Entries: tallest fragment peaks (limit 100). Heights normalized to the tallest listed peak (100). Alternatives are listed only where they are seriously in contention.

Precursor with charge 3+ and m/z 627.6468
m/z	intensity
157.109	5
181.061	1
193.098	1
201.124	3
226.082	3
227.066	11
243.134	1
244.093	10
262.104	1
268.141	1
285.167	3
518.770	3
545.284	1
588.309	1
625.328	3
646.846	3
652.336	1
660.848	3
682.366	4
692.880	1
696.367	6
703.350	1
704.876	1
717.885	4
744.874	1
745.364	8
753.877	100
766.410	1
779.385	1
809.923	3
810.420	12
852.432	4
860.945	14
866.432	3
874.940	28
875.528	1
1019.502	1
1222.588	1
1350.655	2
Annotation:
int(IE)	243.134
y2-H2O	244.093
y2	262.104
b2-NH3	268.141
b2	285.167
b8++	518.770
b4	545.284
b10++	625.328
b11-NH3++	652.336
b11++	660.848
b12++	696.367
b13-H2O++	744.874
b13-NH3++	745.364
b13++	753.877
b6	779.385
b14++	810.420
b15-NH3++	866.432
b15++	874.940
b8-NH3	1019.502
Matches:
1) RQPYYATRVNAADIEN, very high, 99%
Mods: none
Formula: C81H125N25O27
Theoretical neutral mass: 1879.9177 Da
Mass error: +0.5 ppm
Share of listed intensity explained: 74%
Bond coverage: 10 of 15
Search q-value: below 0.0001
Organism: Mus musculus
Precursor neutral mass: 1879.919 Da

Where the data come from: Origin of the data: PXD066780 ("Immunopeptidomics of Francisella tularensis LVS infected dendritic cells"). The peptides were measured without protease digestion. Spectra were acquired on Q Exactive.